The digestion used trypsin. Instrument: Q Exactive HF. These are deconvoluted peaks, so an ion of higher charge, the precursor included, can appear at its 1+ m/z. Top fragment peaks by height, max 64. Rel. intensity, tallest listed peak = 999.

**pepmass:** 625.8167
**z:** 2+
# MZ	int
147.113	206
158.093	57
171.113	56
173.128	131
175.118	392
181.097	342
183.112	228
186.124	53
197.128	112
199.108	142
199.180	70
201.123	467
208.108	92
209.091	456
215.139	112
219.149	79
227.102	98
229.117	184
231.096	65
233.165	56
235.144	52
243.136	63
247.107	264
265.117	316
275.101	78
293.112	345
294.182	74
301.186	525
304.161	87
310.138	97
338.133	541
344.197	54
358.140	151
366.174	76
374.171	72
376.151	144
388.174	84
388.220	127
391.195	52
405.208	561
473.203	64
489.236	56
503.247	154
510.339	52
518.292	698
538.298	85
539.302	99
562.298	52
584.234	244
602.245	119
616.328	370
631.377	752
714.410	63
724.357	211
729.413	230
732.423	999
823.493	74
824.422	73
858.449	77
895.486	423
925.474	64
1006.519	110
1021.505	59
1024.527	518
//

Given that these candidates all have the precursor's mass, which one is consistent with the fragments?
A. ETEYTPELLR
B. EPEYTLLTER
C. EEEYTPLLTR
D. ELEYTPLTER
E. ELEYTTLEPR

Choice B, EPEYTLLTER.

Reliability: confident, 99%
Explained peaks:
158.093	y1-NH3
175.118	y1
197.128	int. TL-H2O
199.108	a2
209.091	b2-H2O
215.139	int. TL
227.102	b2
231.096	int. TE
247.107	int. YT-H2O
265.117	int. YT
275.101	int. EY-H2O
293.112	int. EY
304.161	y2
338.133	b3-H2O
405.208	y3
518.292	y4
602.245	b5-H2O
631.377	y5
714.410	y6-H2O
732.423	y6
895.486	y7
1006.519	y8-H2O
1024.527	y8